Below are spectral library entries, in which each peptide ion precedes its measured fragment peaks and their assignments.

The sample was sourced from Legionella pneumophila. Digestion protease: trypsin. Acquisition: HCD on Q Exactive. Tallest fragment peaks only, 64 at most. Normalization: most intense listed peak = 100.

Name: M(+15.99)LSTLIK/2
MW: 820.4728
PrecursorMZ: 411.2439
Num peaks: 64
101.07 7
110.07 6
120.08 100
129.10 45 y1-H2O
130.03 5
130.09 44 y1-NH3
136.08 8
141.10 10
147.11 84 y1
150.09 4
157.13 4
166.09 10
169.13 31
173.13 4
191.12 26
197.13 9 b2-CH4SO
199.18 5
200.10 6
213.64 11
215.14 6
219.11 9
233.13 65 a2
242.19 4 y2-H2O
248.16 11
260.20 30 y2
261.13 15 b2
284.16 25 b3-CH4SO
294.14 5
294.18 3
302.17 17 internal LST
302.36 10
312.16 7
313.19 5
338.70 4
342.72 8
347.17 5
361.24 11
373.28 8 y3
379.24 66 parent-CH4SO^2
385.21 3 b4-CH4SO
387.26 4
397.24 5
402.73 5 parent-NH3^2
407.23 5
415.25 8 internal LSTL
425.24 15
431.19 4 b4-H2O
470.30 3
474.33 17 y4
480.28 4
498.29 29 b5-CH4SO
538.32 5
561.36 65 y5
571.35 5
583.38 5
584.38 4
585.36 11
602.39 15
611.38 14 b6-CH4SO
666.42 4
673.43 19
674.45 13 y6
684.43 39
708.36 5
Est. probability: 0.99

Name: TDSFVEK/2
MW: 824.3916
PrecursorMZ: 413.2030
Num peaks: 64
101.07 3
110.07 27
115.09 3
120.08 49 Imm-F
129.07 16
129.10 40 y1-H2O
130.09 12 y1-NH3
131.08 92
134.06 14
136.08 19
141.07 5
143.12 15
147.11 25 y1
153.07 3
158.09 3
159.08 43
166.09 8
169.06 10
169.13 7
171.08 27
171.11 6
175.12 21
180.07 25
183.11 14
189.09 18 a2
197.13 6
199.07 3 b2-H2O
207.11 7
212.75 41
216.10 26
217.08 18 b2
229.12 5
235.11 13
244.17 6
246.16 12
249.62 8
258.14 13 y2-H2O
267.11 3
276.16 17 y2
283.10 3
285.13 5
301.19 3
302.36 20
302.37 9
306.17 8
332.12 5
334.18 3 internal SFV
334.68 23
370.20 19
375.22 15 y3
383.21 55
387.19 3
404.71 3
494.24 6
498.24 49
522.29 6 y4
546.32 5
555.24 6
609.32 30 y5
611.33 14
650.34 3
668.35 100
724.35 18 y6
739.39 9
Est. probability: 0.99

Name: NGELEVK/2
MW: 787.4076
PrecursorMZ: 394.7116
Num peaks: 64
102.06 16 Imm-E
110.07 14
127.05 14
129.10 59 y1-H2O
130.09 35 y1-NH3
136.08 12
144.08 10 a2
147.11 87 y1
155.05 15 b2-NH3
159.11 42
168.05 16
171.08 9
172.07 20 b2
173.13 32
175.12 22
181.06 10
183.15 29
186.12 13
187.11 26
189.09 13
197.13 11
198.09 18
199.18 11
201.12 11
202.08 10
211.14 9
213.13 34
214.12 13
215.14 12
217.08 14
229.12 9
229.15 16 y2-NH3
230.11 12
239.07 13
243.13 16
246.18 77 y2
260.20 29
262.14 16
267.06 37
284.09 9 b3-NH3
301.11 10 b3
301.15 10
302.36 25
310.14 21
343.16 14
357.21 40 y3-H2O
371.23 10
375.22 29 y3
377.68 16
389.24 13
430.19 23
473.23 17
488.31 85 y4
532.27 18
540.27 10
572.29 16
577.28 20
599.34 11 y5-H2O
602.35 37
617.35 17 y5
674.37 41 y6
675.33 13
684.36 24
689.38 100
Est. probability: 0.99

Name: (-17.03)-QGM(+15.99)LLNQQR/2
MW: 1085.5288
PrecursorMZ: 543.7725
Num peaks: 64
110.07 4
120.08 5
129.10 12
130.09 3
136.08 6
143.12 4
147.11 6
157.13 4
169.10 2
171.11 2
175.12 11 y1
183.11 2
185.17 20
186.12 11
198.12 2
199.18 6 internal LL-CO
201.12 3
212.53 14
213.16 6
214.12 9
216.13 5
224.10 2
227.18 3 internal LL
228.13 2 internal LN
229.15 11
230.08 7
246.18 2
252.10 5 b3-CH4SO
255.08 6
259.13 4
286.15 3 y2-NH3
302.36 7
302.37 2
303.18 8 y2
316.10 100 b3
327.20 4
337.19 3
344.12 7
401.19 18 a4
412.18 2
414.21 2 y3-NH3
429.18 13 b4
431.24 11 y3
450.27 4
476.27 2
511.77 3 parent-CH4SO^2
528.25 10 y4-NH3
531.31 3
589.36 3
630.38 4
632.36 4
641.34 5 y5-NH3
658.36 27 y5
669.33 4
687.38 3
688.38 6
754.42 3 y6-NH3
758.42 3
759.42 9
761.41 3
771.45 11 y6
858.42 3
872.50 7
875.45 17
Est. probability: 0.99

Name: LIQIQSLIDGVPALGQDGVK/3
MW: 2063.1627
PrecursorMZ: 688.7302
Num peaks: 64
101.07 6 Imm-Q
120.08 3
129.10 7 y1-H2O
130.09 2 y1-NH3
132.10 3
141.10 18 internal PA-CO
147.11 6 y1
169.10 25 internal PA
173.06 2 internal DG
173.13 4 internal SL-CO
183.11 2 internal SL-H2O
199.18 11 a2
201.12 3 internal SL
226.12 3
227.18 9 b2
229.12 3 internal ID
233.15 4
242.15 7 internal IQ
244.13 2
254.15 5 internal GVP
282.18 8 internal PAL
286.14 3 internal IDG
296.20 2
302.36 22
303.20 9 y3
339.20 3 internal PALG
353.18 3
355.23 17 b3
357.25 3
370.21 5 internal QIQ
385.24 3
418.23 4 y4
424.26 2
429.23 3 internal SLID
442.27 3 internal IQSL
442.75 47 y9^2
467.26 3 internal PALGQ
468.32 5 b4
535.29 3
537.34 5
546.29 3 y5
552.31 2
555.35 3
570.32 3
582.29 11 internal PALGQD
596.38 6 b5
603.31 27 y6
650.42 4
665.40 4 b6-H2O
666.38 3 b6-NH3
683.41 9 b6
704.45 2
716.39 30 y7
738.38 6
778.48 6 b7-H2O
787.43 18 y8
796.49 7 b7
855.46 2
866.47 3 y9-H2O
867.47 3 y9-NH3
884.48 100 y9
1064.61 2 b10-NH3
1081.63 6 b10
1155.60 3 y12
Est. probability: 0.99